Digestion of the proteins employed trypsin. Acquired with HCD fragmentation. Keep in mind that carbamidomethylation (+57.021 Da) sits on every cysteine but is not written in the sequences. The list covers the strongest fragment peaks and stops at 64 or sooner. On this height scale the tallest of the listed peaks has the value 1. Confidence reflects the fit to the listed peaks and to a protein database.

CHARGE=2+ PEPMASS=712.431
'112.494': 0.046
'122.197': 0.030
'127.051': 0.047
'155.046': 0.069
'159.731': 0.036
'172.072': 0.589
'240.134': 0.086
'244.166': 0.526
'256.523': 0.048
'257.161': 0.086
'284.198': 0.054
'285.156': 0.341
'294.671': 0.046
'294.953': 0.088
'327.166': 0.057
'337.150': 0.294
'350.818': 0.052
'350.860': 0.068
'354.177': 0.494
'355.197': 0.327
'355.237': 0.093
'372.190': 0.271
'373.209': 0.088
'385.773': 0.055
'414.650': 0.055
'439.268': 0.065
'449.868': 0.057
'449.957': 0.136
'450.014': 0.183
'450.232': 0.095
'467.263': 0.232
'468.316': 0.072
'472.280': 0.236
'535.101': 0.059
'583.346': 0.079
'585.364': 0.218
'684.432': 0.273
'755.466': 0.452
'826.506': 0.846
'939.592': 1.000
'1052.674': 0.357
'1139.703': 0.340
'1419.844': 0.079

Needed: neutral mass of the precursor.
1422.847 Da, calculated as (m/z − 1.00728) × 2.

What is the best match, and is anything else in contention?
GNLSILAAVLVEPK
P(correct): 99%

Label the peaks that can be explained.
155.05 = b2-NH3 | 172.07 = b2 | 244.17 = y2 | 257.16 = a3 | 284.20 = int AVL | 285.16 = b3 | 354.18 = b4-H2O | 355.20 = y3-H2O | 355.24 = int LAAV | 372.19 = b4 | 373.21 = y3 | 467.26 = b5-H2O | 472.28 = y4 | 585.36 = y5 | 684.43 = y6 | 755.47 = y7 | 826.51 = y8 | 939.59 = y9 | 1052.67 = y10 | 1139.70 = y11

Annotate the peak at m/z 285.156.
That peak, m/z 285.156, is b3: the first 3 residues (GNL), charge 1+.